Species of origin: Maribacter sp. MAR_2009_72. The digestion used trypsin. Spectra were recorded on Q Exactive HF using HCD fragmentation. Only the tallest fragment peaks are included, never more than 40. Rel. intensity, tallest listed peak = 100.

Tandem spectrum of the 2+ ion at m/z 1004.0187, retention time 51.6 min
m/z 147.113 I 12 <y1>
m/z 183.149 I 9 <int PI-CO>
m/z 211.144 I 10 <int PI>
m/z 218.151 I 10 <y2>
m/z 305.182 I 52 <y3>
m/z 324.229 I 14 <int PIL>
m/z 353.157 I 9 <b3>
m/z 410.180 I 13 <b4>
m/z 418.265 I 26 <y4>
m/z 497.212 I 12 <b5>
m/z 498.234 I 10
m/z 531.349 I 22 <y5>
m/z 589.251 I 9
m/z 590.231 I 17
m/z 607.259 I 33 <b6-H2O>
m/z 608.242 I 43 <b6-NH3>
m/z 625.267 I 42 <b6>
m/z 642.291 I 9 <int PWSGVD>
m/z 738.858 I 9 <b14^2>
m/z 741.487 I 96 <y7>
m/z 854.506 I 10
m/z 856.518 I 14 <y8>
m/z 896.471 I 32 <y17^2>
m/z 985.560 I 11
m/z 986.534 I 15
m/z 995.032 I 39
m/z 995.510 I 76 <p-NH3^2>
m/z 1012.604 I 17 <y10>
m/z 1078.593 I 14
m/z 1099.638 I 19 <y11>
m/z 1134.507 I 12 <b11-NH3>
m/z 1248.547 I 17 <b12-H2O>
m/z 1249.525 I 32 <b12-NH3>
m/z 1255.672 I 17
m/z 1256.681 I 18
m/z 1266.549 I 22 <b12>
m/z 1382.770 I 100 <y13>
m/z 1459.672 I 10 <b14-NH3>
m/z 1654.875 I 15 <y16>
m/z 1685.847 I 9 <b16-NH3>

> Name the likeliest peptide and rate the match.
QSHGSQPWSGVDPILISAK, probability 99%

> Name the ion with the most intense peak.
Ion: y13. m/z: 1382.770. Corresponds to the last 13 residues (PWSGVDPILISAK), charge 1+.

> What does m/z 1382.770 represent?
It is y13 at m/z 1382.770: the last 13 residues (PWSGVDPILISAK), charge 1+.

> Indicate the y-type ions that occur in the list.
y1, y2, y3, y4, y5, y7, y8, y10, y11, y13, y16 and y17.

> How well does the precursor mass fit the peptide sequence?
m/z (calc) = 1004.0183; error = +0.4 ppm.